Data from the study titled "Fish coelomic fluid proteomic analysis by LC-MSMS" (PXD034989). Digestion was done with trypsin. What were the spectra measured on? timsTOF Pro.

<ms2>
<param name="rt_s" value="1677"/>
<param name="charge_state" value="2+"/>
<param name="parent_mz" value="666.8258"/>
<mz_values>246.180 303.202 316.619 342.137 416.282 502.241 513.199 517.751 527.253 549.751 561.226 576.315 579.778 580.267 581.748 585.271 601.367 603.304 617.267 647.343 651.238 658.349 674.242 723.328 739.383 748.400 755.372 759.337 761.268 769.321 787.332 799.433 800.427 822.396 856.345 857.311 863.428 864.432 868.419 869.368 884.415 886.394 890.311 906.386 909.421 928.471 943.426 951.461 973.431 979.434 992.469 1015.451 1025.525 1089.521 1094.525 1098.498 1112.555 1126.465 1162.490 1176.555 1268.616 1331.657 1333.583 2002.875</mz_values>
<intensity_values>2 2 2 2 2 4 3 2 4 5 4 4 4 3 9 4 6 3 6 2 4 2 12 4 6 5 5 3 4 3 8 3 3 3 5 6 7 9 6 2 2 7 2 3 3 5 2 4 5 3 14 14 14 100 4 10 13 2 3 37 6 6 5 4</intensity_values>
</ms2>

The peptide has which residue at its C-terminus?
K (lysine).

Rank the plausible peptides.
GVSPEDM(ox)GQLVGK
Probability: 99%

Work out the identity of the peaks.
303.202 is y3, 416.282 is y4, 579.778 is y11-H2O++, 580.267 is y11-NH3++, 601.367 is y6, 674.242 is internal PEDM(ox)GQ, 748.400 is y7, 799.433 is y8-CH4SO, 863.428 is y8, 928.471 is y9-CH4SO, 992.469 is y9, 1025.525 is y10-CH4SO, 1089.521 is y10, 1112.555 is y11-CH4SO, 1176.555 is y11
Likely co-fragmented peptide: VAM(ox)M(ox)EYMAQVK [z=2] - 246.180 is y2, 576.315 is y5, 739.383 is y6, 868.419 is y7, 1015.451 is y8, 1162.490 is y9